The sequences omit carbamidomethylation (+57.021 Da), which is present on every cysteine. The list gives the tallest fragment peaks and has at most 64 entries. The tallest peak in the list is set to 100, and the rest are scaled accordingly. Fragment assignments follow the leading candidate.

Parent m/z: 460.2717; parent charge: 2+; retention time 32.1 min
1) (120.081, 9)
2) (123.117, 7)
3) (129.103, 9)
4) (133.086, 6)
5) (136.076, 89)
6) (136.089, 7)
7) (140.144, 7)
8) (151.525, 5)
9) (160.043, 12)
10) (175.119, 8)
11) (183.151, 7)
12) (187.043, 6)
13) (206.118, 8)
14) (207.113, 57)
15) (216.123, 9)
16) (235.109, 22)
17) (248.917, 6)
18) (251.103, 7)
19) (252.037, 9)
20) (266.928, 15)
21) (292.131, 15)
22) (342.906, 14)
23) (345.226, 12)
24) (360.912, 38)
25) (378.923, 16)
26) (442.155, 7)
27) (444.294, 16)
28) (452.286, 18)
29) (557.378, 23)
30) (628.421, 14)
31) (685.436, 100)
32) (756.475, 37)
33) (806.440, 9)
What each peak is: 175.119 = y1 +R; 345.226 = y3 +LG; 444.294 = y4 +V; 557.378 = y5 +L; 628.421 = y6 +A; 685.436 = y7 +G; 756.475 = y8 +A; 235.109 = b2 +YA; 292.131 = b3 +G; 207.113 = a2; 136.076 = imm(Y)
Ranked matches:
  YAGALVLGR (confident, 99%)
Mods: none
Formula: C42H70N12O11
Calculated mass: 918.5287 Da
Precursor mass error: +0.2 ppm
Bond coverage: 7 of 8

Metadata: The protease used was trypsin. Fragmentation was carried out by HCD, with LTQ Orbitrap Elite as the instrument.